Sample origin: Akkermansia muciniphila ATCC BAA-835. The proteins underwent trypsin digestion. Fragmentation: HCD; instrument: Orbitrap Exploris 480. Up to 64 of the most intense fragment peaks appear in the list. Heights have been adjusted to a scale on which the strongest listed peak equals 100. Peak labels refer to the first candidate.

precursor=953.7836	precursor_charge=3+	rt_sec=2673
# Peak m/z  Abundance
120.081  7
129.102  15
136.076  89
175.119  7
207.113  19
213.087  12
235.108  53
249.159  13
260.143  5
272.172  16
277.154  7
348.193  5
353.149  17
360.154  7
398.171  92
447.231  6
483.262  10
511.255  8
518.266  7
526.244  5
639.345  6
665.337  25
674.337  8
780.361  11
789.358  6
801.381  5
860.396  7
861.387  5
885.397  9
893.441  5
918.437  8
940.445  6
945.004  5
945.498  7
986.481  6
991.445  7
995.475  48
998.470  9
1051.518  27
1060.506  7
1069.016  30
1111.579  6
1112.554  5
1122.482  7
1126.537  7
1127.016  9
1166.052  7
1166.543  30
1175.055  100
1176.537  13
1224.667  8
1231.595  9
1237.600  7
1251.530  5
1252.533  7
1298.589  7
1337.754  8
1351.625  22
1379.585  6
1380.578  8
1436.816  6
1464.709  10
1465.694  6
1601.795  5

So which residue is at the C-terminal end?
R = arginine.

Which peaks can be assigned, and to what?
* 175.119 = y1
* 447.231 = y4
* 518.266 = y5
* 665.337 = y6
* 780.361 = y7
* 893.441 = y8
* 1051.518 = y10
* 1166.543 = y11
* 1351.625 = y13
* 1464.709 = y14
* 801.381 = y15^2+
* 918.437 = y17^2+
* 995.475 = y19^2+
* 1069.016 = y20^2+
* 1175.055 = y22^2+
* 1231.595 = y23^2+
* 235.108 = b2
* 398.171 = b3
* 511.255 = b4
* 1166.052 = y22-18^2+
* 207.113 = a2
* 483.262 = a4
* 213.087 = int(PD)
* 249.159 = int(YL-28)
* 277.154 = int(YL)
* 348.193 = int(AYL)
* 360.154 = int(PDF)
* 526.244 = int(PGFSH)
* 120.081 = immonium F
* 136.076 = immonium Y

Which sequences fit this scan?
YAYLPDFPGFSHINADGTLDFATNGR
Probability: 0.99
Another precursor seems to contribute: ALASALQEMMADGGAQWR (2+, m/z 953.45): y6 674.337, y8 860.396, y9 991.445, y10 1122.482, y11 1251.530, y12 1379.585